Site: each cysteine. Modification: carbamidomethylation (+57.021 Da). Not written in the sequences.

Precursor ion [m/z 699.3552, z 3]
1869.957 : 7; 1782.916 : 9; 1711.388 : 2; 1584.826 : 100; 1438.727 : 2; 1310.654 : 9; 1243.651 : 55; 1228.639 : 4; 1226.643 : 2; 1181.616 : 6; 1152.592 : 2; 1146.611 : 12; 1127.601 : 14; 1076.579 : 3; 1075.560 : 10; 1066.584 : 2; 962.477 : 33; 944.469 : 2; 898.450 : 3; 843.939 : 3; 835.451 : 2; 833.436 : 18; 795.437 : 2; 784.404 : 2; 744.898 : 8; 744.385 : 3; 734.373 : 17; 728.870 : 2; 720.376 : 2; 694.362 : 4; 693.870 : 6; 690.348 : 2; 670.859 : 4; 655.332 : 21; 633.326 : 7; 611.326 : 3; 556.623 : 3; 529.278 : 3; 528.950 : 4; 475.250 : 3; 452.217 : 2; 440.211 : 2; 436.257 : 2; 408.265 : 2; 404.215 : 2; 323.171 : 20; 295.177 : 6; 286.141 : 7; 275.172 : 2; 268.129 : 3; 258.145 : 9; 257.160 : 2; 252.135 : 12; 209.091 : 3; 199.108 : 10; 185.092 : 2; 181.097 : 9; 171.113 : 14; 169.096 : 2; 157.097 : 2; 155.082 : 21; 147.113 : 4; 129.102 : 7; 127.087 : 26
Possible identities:
* EPSPTPTSATPLRLEDEQK, confident, 99%
Mods: none
Molecular formula: C89H146N24O34
Theoretical neutral mass: 2095.0433 Da
Precursor mass error: +0.2 ppm
Intensity explained: 33%
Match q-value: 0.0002
From protein: Ankyrin repeat domain-containing protein 17 isoform X1 (LOC113496677, A0A7E5VUF2)
Residues: 2161-2179
Order not shown by the fragments: E1-P2, P4-T5, S8-A9, P11-D16
What each peak is: 129.10 [y1-H2O]; 147.11 [y1]; 199.11 [a2]; 209.09 [b2-H2O]; 257.16 [y2-H2O]; 258.15 [y2-NH3]; 275.17 [y2]; 286.14 [a3]; 404.22 [y3]; 693.87 [y12^2]; 744.39 [y13^2]; 784.40 [y14-NH3^2]; 1127.60 [y9]; 1228.64 [y10]; 1584.83 [y14]; 1782.92 [y16]; 1869.96 [y17]

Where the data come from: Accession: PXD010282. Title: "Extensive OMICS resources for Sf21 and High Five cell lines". Species listed for the study: Spodoptera frugiperda and Trichoplusia ni. Conditions of this sample: strain: High Five; material: cells; extract: tryptic peptides, high pH reversed-phase prefractionated; method: MaxQuant Andromeda peak list, HCD FTMS. Proteins were cut into peptides with trypsin. Multiply charged fragments may be listed at their singly charged m/z, since the data were charge-deconvoluted.